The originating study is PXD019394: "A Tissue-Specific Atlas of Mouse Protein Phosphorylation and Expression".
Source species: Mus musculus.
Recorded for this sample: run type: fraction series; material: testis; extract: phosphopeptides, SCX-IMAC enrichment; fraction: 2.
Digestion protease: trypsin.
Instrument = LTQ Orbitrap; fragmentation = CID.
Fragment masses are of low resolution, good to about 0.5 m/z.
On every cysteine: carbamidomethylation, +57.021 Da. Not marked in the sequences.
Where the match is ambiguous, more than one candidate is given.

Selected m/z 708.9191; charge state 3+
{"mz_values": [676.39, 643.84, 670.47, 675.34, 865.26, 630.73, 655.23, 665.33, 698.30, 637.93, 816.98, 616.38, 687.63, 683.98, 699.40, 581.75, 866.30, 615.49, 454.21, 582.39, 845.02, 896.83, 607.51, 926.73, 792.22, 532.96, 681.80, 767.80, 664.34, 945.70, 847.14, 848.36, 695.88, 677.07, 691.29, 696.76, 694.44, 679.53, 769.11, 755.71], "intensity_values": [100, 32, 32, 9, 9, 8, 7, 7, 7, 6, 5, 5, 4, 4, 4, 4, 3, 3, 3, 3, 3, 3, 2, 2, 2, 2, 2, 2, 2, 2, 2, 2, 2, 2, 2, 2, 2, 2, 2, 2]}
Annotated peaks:
698.30 → y6
792.22 → y12 2+
816.98 → y13-H3PO4 2+
896.83 → y14-H3PO4 2+
665.33 → b10-H3PO4 2+
926.73 → b15-H3PO4 2+
865.26 → y7 or b6
676.39 → parent-H3PO4 3+
699.40 → y6 M+1
Possible sequences: {"M(ox)SCFS(ph)RPS(ph)MS(ph)PTPLDR": "75%", "M(ox)SCFS(ph)RPSMS(ph)PT(ph)PLDR": "5%"}
Too few site-determining ions to place the modification firmly.